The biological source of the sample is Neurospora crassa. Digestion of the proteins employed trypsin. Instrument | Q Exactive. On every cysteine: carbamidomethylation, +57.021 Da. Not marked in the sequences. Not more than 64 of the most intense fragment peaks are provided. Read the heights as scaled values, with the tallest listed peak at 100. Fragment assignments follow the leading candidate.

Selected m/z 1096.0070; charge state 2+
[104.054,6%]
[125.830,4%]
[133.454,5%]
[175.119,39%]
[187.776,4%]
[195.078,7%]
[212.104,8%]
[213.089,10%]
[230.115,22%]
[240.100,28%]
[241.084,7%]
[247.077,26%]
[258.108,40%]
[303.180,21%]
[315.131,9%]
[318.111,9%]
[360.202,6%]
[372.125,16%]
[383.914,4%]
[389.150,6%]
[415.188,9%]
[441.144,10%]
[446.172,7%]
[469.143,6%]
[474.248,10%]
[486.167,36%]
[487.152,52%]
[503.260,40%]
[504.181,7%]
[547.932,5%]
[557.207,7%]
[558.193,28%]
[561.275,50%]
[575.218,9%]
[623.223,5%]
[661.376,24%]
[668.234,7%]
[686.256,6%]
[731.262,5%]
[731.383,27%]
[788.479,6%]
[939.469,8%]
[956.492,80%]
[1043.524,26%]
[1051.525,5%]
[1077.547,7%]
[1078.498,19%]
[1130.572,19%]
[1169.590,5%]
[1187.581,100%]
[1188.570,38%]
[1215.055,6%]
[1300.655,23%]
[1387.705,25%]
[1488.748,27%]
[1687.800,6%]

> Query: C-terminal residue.
Arginine, written R.

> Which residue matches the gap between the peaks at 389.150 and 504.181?
Observed difference: 115.031. Matching residue: aspartate (D). Residue mass: 115.027.

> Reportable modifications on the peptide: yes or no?
Negative.

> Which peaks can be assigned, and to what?
ion	m/z
y1 +R	175.119
y2 +Q	303.180
y3 +G	360.202
y4 +N	474.248
y5 +S	561.275
y7 +GL	731.383
y9 +PQ	956.492
y10 +S	1043.524
y11 +S	1130.572
y12 +G	1187.581
y13 +I	1300.655
y14 +S	1387.705
y15 +T	1488.748
b2 +QE	258.108
b3 +M	389.150
b4 +D	504.181
b5 +A	575.218
y9-NH3	939.469
b2-H2O	240.100
b2-NH3	241.084
b3-NH3	372.125
b4-H2O	486.167
b4-NH3	487.152
b5-H2O	557.207
b5-NH3	558.193
b6-NH3	686.256
a2	230.115
int(MD)	247.077
int(DAQ)	315.131
int(MDA)	318.111
int(MDAQ)	446.172
Imm-M	104.054

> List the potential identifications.
QEMDAQTSIGSSPQGLSNGQR
Confidence: 99%
Alternative assignments: none

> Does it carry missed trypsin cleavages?
No.